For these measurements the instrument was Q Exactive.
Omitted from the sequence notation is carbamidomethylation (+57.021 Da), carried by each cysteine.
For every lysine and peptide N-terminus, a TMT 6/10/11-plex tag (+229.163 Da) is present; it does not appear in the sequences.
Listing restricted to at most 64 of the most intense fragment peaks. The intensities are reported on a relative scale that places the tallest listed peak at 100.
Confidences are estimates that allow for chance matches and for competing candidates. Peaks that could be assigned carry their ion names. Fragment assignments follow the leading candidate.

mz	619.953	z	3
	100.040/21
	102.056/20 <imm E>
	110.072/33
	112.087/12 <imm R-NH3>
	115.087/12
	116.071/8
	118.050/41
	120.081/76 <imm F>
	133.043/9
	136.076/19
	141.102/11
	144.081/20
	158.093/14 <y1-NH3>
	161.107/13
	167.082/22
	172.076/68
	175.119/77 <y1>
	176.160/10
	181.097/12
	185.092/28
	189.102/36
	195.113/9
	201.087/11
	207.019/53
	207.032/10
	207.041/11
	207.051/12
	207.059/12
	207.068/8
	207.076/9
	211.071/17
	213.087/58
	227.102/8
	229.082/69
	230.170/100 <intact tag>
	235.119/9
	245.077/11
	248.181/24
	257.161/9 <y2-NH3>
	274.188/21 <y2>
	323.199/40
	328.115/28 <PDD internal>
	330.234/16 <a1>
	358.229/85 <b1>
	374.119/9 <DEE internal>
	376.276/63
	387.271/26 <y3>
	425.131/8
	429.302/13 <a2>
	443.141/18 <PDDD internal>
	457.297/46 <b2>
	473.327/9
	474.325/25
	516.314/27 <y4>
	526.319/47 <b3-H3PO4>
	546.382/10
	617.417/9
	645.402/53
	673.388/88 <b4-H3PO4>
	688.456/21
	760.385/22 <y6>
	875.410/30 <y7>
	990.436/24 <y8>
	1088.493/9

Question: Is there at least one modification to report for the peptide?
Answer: Yes. To be listed: phosphorylation on S3.

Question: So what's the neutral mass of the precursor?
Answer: By the relation M = (m/z − 1.00728) × 3, M is 1856.837 Da.

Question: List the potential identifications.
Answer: QVS[Phospho]FPDDDEEIVR, 99%

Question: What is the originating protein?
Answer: Sprouty-related, EVH1 domain-containing protein 2 (SPRED2, Q7Z698), residues 204 to 216.